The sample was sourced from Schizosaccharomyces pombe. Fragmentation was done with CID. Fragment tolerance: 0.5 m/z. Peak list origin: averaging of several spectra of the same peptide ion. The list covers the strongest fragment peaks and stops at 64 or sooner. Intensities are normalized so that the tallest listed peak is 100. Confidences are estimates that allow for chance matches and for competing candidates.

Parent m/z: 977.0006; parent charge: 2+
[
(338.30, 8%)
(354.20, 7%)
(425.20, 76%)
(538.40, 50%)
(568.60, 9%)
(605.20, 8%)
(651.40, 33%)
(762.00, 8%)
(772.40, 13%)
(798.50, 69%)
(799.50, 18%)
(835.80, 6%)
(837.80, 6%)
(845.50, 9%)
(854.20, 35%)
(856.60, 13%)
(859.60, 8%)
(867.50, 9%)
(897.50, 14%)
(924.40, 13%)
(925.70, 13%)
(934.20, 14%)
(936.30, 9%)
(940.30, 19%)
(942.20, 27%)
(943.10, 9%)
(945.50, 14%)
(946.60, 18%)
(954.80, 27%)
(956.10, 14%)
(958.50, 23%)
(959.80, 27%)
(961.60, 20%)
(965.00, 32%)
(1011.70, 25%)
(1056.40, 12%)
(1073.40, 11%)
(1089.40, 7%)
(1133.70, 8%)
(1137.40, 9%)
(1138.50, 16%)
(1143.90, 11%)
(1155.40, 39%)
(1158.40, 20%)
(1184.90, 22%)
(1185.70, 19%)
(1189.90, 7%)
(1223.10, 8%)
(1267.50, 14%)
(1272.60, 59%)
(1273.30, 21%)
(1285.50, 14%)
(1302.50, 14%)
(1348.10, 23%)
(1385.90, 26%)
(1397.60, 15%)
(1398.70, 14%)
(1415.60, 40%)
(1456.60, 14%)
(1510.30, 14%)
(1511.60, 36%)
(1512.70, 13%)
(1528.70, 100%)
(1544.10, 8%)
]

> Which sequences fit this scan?
VFYSALNM(+15.99)NVFIISYR
Probability correct: 99%
Not ruled out: -

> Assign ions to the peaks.
338.30 -> y2; 425.20 -> y3; 538.40 -> y4; 651.40 -> y5; 772.40 -> y13++; 798.50 -> y6; 799.50 -> y6 M+1; 854.20 -> y14++; 897.50 -> y7; 924.40 -> b8-H2O; 1011.70 -> y8; 1056.40 -> b9; 1137.40 -> b10-H2O; 1138.50 -> b10-NH3; 1155.40 -> b10; 1158.40 -> y9; 1272.60 -> y10; 1285.50 -> b11-NH3; 1302.50 -> b11; 1385.90 -> y11; 1397.60 -> b12-H2O; 1415.60 -> b12; 1456.60 -> y12; 1528.70 -> b13